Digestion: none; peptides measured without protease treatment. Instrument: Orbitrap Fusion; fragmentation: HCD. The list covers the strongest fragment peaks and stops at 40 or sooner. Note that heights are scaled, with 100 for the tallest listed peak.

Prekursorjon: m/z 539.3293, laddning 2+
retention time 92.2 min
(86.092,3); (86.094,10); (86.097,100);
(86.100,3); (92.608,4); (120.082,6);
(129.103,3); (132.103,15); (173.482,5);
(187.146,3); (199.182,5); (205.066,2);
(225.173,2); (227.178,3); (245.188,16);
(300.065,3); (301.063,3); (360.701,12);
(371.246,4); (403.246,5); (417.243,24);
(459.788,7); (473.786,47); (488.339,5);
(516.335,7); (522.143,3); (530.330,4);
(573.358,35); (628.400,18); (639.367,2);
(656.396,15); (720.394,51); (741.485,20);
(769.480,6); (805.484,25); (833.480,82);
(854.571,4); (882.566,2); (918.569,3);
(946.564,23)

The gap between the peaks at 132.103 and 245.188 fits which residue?
The gap is 113.085, which matches leucine or isoleucine (L/I), residue mass 113.084.

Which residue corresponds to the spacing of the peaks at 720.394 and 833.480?
For a gap of 113.086, the match is leucine or isoleucine (L/I), with residue mass 113.084.

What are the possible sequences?
RLFVGM[Oxidation]ILI
Assignment confidence: very strong

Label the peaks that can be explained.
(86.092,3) n/a; (86.094,10) n/a; (86.097,100) immonium L/I;
(86.100,3) n/a; (92.608,4) n/a; (120.082,6) immonium F;
(129.103,3) n/a; (132.103,15) y1; (173.482,5) n/a;
(187.146,3) n/a; (199.182,5) n/a; (205.066,2) int(GM[Oxidation]);
(225.173,2) n/a; (227.178,3) y2-H2O; (245.188,16) y2;
(300.065,3) n/a; (301.063,3) n/a; (360.701,12) b6²⁺;
(371.246,4) n/a; (403.246,5) n/a; (417.243,24) b7²⁺;
(459.788,7) n/a; (473.786,47) b8²⁺; (488.339,5) a4;
(516.335,7) b4; (522.143,3) n/a; (530.330,4) p-H2O²⁺;
(573.358,35) b5; (628.400,18) n/a; (639.367,2) n/a;
(656.396,15) b6-CH4SO; (720.394,51) b6; (741.485,20) n/a;
(769.480,6) b7-CH4SO; (805.484,25) a7; (833.480,82) b7;
(854.571,4) n/a; (882.566,2) b8-CH4SO; (918.569,3) a8;
(946.564,23) b8

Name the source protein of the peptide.
V-type proton ATPase 16 kDa proteolipid subunit c (ATP6V0C, P27449), residues 126 to 134.

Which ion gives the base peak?
The peak at m/z 86.097 comes from immonium L/I, that is, the immonium ion of leucine or isoleucine.

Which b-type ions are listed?
b4, b5, b6, b7 and b8.